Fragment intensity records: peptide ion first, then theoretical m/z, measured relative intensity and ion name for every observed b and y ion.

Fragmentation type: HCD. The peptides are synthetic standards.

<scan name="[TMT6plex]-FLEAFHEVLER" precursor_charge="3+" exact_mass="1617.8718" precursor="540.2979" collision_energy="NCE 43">
<peak_mz>175.1190 304.1616 377.2386 391.7114 417.2456 465.2456 487.7685 490.3227 516.3140 552.2898 619.3653 645.3566 690.4024 782.4155 837.4708 929.4839 1000.5211 1129.5636</peak_mz>
<intensity>450 60 370 180 140 20 80 370 450 80 1000 600 750 210 280 40 40 20</intensity>
<ion>"y1" "y2" "b1" "y6^2" "y3" "y7^2" "b6^2" "b2" "y4" "b7^2" "b3" "y5" "b4" "y6" "b5" "y7" "y8" "y9"</ion>
</scan>

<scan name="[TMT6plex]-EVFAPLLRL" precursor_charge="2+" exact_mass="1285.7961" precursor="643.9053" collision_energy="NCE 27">
<peak_mz>288.2030 359.2128 458.2812 578.3580 611.4239 676.3867 829.5294 886.5236 928.5978 999.6076</peak_mz>
<intensity>70 590 430 1000 210 580 240 290 300 90</intensity>
<ion>"y2" "b1" "b2" "b8^2" "y5" "b4" "y7" "b6" "y8" "b7"</ion>
</scan>

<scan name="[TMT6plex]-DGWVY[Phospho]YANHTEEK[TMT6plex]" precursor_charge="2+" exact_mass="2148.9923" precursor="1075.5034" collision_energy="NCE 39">
<peak_mz>345.1971 376.2757 402.2186 505.3183 588.2979 634.3609 687.3663 708.3028 732.3239 735.4086 872.4675 903.4085 930.3960 986.5104 1057.5476 1093.4594 1164.4965 1220.6108 1278.5394 1463.6405</peak_mz>
<intensity>930 730 550 460 1000 400 680 20 30 490 350 50 280 240 190 150 80 100 100 20</intensity>
<ion>"b1" "y1" "b2" "y2" "b3" "y3" "b4" "b9^2" "y9^2" "y4" "y5" "y12^2" "b5" "y6" "y7" "b6" "b7" "y8" "b8" "y9"</ion>
</scan>

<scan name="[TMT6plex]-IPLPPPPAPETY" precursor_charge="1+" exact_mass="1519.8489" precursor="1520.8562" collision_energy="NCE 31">
<peak_mz>343.2543 440.3070 509.2242 553.3911 650.4438 677.3141 747.4966 774.3668 871.4196 968.4724 1012.6393 1178.6093</peak_mz>
<intensity>170 50 50 350 110 40 20 510 340 1000 30 30</intensity>
<ion>"b1" "b2" "y4" "b3" "b4" "y6" "b5" "y7" "y8" "y9" "b8" "y11"</ion>
</scan>

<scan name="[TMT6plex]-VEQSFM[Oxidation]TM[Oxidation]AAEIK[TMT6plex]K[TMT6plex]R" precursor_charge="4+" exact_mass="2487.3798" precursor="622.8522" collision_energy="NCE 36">
<peak_mz>175.1190 266.6920 297.2164 329.2386 334.9111 377.9253 401.6044 425.2834 445.3210 458.2812 474.2952 501.8630 507.9778 556.9896 566.3843 586.3398 601.9029 606.0123 637.4214 673.3718 710.9391 761.4630 820.4402 834.9807 967.4756</peak_mz>
<intensity>277 21 11 202 117 11 43 85 21 383 138 117 117 43 117 830 372 21 776 1000 160 202 394 43 43</intensity>
<ion>"y1" "y2^2" "y3^3" "b1" "y4^3" "y5^3" "y6^3" "y7^3" "y3^2" "b2" "y8^3" "y4^2" "y9^3" "y10^3" "y5^2" "b3" "y6^2" "y11^3" "y7^2" "b4" "y8^2" "y9^2" "b5" "y10^2" "b6"</ion>
</scan>

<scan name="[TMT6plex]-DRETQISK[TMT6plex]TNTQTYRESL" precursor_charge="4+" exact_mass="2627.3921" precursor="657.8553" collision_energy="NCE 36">
<peak_mz>132.1019 219.1339 251.1528 315.6741 345.1971 348.1765 366.1979 430.2272 472.9452 486.7692 504.2776 506.6278 530.2852 544.6421 578.3246 621.0109 630.3409 654.6934 667.3409 708.9142 709.0479 710.0410 731.3885 762.0746 768.3887 785.4254 804.0958 816.4595 828.9413 859.4471 866.9833 885.4834 896.4472 949.5127 981.5364 997.4949 1000.0365 1059.5632 1064.5579 1111.5378 1212.5854</peak_mz>
<intensity>110 140 120 140 140 20 50 140 40 80 50 70 80 230 180 350 1000 280 130 20 100 30 30 80 250 80 40 50 250 20 20 100 120 20 30 90 50 20 30 50 70</intensity>
<ion>"y1" "y2" "b2^2" "b3^2" "b1" "y3" "b4^2" "b5^2" "b8^3" "b6^2" "y4" "b9^3" "b7^2" "b10^3" "b11^3" "b12^3" "b3" "b13^3" "y5" "b8^2" "b14^3" "y16^3" "b4" "y17^3" "y6" "y11^2" "b16^3" "b10^2" "y12^2" "b5" "b11^2" "y13^2" "y7" "y14^2" "b13^2" "y8" "y15^2" "b7" "y16^2" "y9" "y10"</ion>
</scan>